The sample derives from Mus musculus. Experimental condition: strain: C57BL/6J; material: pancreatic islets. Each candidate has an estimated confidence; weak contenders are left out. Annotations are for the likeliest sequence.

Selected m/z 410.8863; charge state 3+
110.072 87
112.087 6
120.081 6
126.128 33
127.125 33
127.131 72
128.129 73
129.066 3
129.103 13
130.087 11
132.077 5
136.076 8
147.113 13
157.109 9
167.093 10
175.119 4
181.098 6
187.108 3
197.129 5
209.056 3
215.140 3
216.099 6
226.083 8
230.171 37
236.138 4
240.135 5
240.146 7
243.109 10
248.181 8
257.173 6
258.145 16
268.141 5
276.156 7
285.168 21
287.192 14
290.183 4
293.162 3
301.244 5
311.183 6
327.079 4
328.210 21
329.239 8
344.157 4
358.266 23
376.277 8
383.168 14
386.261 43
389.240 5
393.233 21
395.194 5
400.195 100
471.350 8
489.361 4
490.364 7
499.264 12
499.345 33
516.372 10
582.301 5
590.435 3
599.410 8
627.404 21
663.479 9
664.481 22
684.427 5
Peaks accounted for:
147.113 y1 +K
276.156 y2 +E
389.240 y3 +L
285.168 b2 +RQ
400.195 b3 +N[+0.9840]
499.264 b4 +V
129.103 y1-H2O
130.087 y1-NH3
258.145 y2-H2O
268.141 b2-NH3
383.168 b3-NH3
582.301 b5-H2O
257.173 a2
344.157 int TNQ
112.087 immonium R-NH3
Rank 1: RQN[+0.9840]VTNQLEK - 0.98
Modifications: deamidation on N3
Precursor mass error: +0.5 ppm
Intensity explained: 24%
Bonds covered: 6 of 9
From protein: Glycosyltransferase 8 domain-containing protein 1 (Glt8d1, Q6NSU3)
Position in protein: 255-264
Observed mass: 1229.637 Da
Stretches of unproven order: R1-Q2, T5-Q7